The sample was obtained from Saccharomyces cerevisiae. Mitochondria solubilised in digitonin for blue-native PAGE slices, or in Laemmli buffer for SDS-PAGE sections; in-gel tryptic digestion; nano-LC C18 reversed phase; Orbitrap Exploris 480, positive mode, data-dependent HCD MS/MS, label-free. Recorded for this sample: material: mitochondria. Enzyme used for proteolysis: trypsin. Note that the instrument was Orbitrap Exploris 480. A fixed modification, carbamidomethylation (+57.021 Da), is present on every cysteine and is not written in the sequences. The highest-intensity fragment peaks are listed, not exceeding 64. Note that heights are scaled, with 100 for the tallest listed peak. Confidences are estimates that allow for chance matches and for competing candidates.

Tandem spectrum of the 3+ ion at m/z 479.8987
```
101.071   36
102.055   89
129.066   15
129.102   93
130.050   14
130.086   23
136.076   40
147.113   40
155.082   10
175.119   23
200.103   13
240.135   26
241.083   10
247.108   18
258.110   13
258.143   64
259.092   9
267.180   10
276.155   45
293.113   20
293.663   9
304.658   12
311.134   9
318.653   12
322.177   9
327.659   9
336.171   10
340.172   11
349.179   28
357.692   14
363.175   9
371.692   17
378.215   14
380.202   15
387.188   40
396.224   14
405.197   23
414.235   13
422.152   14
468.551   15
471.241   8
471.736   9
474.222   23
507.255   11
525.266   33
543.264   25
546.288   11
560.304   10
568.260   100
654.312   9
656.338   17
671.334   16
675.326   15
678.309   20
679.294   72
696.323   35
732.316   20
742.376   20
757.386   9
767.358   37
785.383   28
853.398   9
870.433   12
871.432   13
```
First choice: K[Formyl]KEEQAQYEEK 0.45; or [Formyl]-KKEEQAQYEEK 0.25; or KK[Formyl]EEQAQYEEK 0.15
These differ only in where the modification sits.
From protein: ATP synthase subunit e, mitochondrial (TIM11, P81449)
Residues: 32-42
Taxon: Saccharomyces cerevisiae
Precursor neutral mass: 1436.674 Da
Assignments for the leading candidate: {"y(4)+": 568.260, "a(1)+": 129.102, "immonium E": 102.055, "y(5)-NH3+": 679.294, "y(2)-H2O+": 258.143, "y(2)+": 276.155, "y(3)-H2O+": 387.188, "y(1)+": 147.113, "immonium Y": 136.076, "y(6)+": 767.358, "immonium Q": 101.071, "y(5)+": 696.323, "b(4)-H2O+": 525.266, "prec-NH3+++": 474.222, "y(3)+": 405.197, "y(1)-NH3+": 130.086, "YE internal": 293.113, "y(5)-H2O+": 678.309, "b(6)+": 742.376, "b(6)++": 371.692, "b(5)+": 671.334, "b(3)-H2O+": 396.224, "b(3)+": 414.235, "b(7)+ isotope": 871.432, "EQ internal": 258.110, "QA internal": 200.103, "b(7)+": 870.433, "b(5)++": 336.171, "b(2)-H2O+": 267.180, "EE-H2O internal": 241.083, "EE internal": 259.092, "b(7)-NH3+": 853.398, "b(6)-NH3++": 363.175, "b(5)-NH3+": 654.312, "b(5)-NH3++": 327.659}